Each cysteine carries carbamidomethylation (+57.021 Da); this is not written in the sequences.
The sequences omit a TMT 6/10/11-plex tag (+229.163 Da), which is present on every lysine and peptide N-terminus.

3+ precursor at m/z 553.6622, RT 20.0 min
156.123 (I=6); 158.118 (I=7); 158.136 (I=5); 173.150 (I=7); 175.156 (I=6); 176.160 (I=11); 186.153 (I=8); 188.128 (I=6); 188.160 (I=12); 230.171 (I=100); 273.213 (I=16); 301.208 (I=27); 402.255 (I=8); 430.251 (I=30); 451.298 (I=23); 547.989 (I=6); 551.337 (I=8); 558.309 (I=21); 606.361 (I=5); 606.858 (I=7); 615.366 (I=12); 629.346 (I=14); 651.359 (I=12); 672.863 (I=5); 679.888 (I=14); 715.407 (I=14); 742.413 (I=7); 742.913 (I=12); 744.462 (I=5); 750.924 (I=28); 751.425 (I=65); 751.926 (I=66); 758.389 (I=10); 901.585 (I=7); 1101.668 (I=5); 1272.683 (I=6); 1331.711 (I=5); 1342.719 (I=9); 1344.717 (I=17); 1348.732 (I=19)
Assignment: AEQAEAD[Dehydrated]KK
Estimated confidence: 0.90
PTMs: dehydration on D7
Elemental formula: C64[13C]12H126N15[15N]3O22
Precursor mass error: +2.4 ppm
Cleavages seen: 5 of 8
Measured neutral mass: 1657.965 Da
Ions assigned:
- 901.59: y4
- 451.30: y4²⁺
- 1101.67: y6
- 551.34: y6²⁺
- 615.37: y7²⁺
- 679.89: y8²⁺
- 301.21: b1
- 430.25: b2
- 558.31: b3
- 629.35: b4
- 758.39: b5
- 606.36: y7-H2O²⁺
- 606.86: y7-NH3²⁺
- 273.21: a1
- 402.26: a2
- 547.99: parent-NH3³⁺
- 230.17: cleaved tag

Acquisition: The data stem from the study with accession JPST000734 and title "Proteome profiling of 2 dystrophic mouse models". Sample: Mus musculus. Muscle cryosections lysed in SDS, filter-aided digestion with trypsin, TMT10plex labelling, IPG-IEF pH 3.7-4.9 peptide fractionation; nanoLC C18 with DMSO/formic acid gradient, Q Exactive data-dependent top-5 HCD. The sample: strain: C57BL/6 background; material: tibialis anterior muscle; health: mixed: healthy and Duchenne muscular dystrophy models; time: 16 weeks of age; multiplexed genotypes: wild type, mdx, mdx52 (3 mice each); fraction: IEF fraction 63. Proteolytic enzyme: trypsin. Spectra from Q Exactive, fragmentation method HCD.